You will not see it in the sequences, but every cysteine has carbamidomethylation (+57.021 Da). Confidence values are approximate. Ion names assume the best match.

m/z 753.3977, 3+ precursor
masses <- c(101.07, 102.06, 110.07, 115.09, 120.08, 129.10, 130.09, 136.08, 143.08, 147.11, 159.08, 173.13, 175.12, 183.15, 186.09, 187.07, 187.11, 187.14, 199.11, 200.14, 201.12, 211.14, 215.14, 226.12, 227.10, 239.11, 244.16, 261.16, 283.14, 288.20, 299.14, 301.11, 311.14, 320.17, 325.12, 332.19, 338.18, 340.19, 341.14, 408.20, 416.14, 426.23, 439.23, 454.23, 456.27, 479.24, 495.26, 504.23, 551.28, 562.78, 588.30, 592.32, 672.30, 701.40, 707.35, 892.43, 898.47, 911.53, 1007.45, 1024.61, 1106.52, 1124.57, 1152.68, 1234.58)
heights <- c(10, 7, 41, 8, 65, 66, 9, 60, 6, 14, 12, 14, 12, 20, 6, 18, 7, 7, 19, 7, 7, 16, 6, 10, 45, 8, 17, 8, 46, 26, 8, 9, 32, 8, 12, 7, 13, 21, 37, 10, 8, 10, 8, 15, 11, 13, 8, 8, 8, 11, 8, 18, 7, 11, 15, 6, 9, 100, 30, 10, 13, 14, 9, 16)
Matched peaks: [(101.07, "Imm-Q"), (110.07, "Imm-H"), (175.12, "y1"), (288.20, "y2"), (301.11, "internal DGQ"), (408.20, "b5"), (416.14, "internal DGQD"), (456.27, "y8(2+)"), (479.24, "b6"), (504.23, "b11(2+)"), (588.30, "y5"), (592.32, "b7"), (707.35, "b8"), (892.43, "b10"), (911.53, "y8"), (1007.45, "b11"), (1024.61, "y9"), (1106.52, "b12"), (1152.68, "y10"), (1234.58, "b13")]
Sequence: HGGGVALDGQDVQIPLLQGDLR
P(correct): 0.99
Could also be: none
PTMs: none
Elemental formula: C97H160N30O32
Intensity explained: 33%
Neutral mass: 2257.171 Da

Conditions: The protein sample was treated with trypsin for digestion. For these measurements the instrument was Q Exactive HF-X.